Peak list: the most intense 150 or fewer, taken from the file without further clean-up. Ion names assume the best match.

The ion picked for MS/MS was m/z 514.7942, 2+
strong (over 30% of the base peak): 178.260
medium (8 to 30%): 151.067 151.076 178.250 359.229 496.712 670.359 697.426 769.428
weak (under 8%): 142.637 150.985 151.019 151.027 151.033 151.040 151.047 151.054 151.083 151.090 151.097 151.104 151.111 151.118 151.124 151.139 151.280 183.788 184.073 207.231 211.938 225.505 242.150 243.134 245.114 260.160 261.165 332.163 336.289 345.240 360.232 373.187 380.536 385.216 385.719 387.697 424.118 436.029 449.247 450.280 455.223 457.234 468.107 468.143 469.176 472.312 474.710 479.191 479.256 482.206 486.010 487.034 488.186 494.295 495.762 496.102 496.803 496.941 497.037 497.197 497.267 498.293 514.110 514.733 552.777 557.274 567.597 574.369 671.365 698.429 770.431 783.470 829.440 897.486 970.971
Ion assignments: 242.150 [y2-H2O], 243.134 [y2-NH3], 260.160 [y2], 261.165 [y2 isotope], 332.163 [b3], 359.229 [y3], 360.232 [y3 isotope], 472.312 [y4], 557.274 [b5], 670.359 [b6], 671.365 [b6 isotope], 697.426 [y6], 698.429 [y6 isotope], 769.428 [b7], 770.431 [b7 isotope], 897.486 [b8]
Assignment: ALM(+15.99)PQLVQL (prob. 99%)
PTMs: oxidation on M3 | Precursor error: +0.2 ppm | Protein: Probable E3 ubiquitin-protein ligase HECTD4 (HECTD4, Q9Y4D8) | Position in protein: 563-571 | Measured neutral mass: 1027.574 Da

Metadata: The sample under study is from Homo sapiens. The sample: material: brain tumor tissue; clinical group: medulloblastoma; extract: HLA class I immunoprecipitation (W6/32). Proteolytic digestion was not part of the sample preparation. Precursors were fragmented using CID; instrument: Orbitrap Fusion Lumos.